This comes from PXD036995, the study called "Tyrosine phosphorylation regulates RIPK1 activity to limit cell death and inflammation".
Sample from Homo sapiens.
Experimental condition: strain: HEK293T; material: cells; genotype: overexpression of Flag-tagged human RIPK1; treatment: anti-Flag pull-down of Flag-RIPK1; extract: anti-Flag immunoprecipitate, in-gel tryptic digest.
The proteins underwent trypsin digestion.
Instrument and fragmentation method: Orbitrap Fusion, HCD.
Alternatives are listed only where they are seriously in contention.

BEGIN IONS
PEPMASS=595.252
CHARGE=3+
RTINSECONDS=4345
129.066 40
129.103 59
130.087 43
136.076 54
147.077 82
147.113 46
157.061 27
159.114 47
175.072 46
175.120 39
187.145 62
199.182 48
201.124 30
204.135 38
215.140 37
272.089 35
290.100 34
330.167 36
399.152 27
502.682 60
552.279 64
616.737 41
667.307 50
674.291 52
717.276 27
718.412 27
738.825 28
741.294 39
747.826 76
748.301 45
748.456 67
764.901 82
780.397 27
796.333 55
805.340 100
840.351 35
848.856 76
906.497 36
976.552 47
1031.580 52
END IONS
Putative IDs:
  SSDFLESAELDSGGFGK + a calcium ion in place of two protons (+37.947 Da) (site open), probability 90%
Protein: Receptor-interacting serine/threonine-protein kinase 1 (RIPK1, Q13546)
Species: Homo sapiens
Precursor neutral mass: 1782.734 Da
Assigned peaks:
y1	147.11
y2	204.14
y6	552.28
y7	667.31
y8	780.40
y13++	674.29
y14++	747.83
y15++	805.34
y16++	848.86
b2	175.07
b3	290.10
y1-H2O	129.10
y1-NH3	130.09
y14-H2O++	738.83
y15-H2O++	796.33
y16-NH3++	840.35
b2-H2O	157.06
b3-H2O	272.09
a2	147.08
internal-LES	330.17